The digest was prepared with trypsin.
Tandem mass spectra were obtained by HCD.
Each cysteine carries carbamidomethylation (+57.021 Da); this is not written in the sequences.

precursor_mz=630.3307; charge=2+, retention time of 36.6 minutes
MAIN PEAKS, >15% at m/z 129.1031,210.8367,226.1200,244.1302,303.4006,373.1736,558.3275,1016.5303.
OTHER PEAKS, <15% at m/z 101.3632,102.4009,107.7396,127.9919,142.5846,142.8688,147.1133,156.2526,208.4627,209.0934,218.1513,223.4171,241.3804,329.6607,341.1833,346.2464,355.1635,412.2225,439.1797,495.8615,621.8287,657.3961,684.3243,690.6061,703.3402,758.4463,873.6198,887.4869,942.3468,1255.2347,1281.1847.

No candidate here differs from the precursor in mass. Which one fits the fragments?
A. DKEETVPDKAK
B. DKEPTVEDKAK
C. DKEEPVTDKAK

A, namely DKEETVPDKAK. Matching b and y ions: 10 for A, 7 for B and 8 for C.

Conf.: 99%
Matched peaks:
* 147.1133 = y_1 +K
* 218.1513 = y_2 +A
* 346.2464 = y_3 +K
* 558.3275 = y_5 +PD
* 657.3961 = y_6 +V
* 758.4463 = y_7 +T
* 887.4869 = y_8 +E
* 1016.5303 = y_9 +E
* 244.1302 = b_2 +DK
* 373.1736 = b_3 +E
* 129.1031 = y_1-H2O
* 226.1200 = b_2-H2O
* 355.1635 = b_3-H2O
* 684.3243 = b_6-H2O
* 341.1833 = int. PDK
* 412.2225 = int. PDKA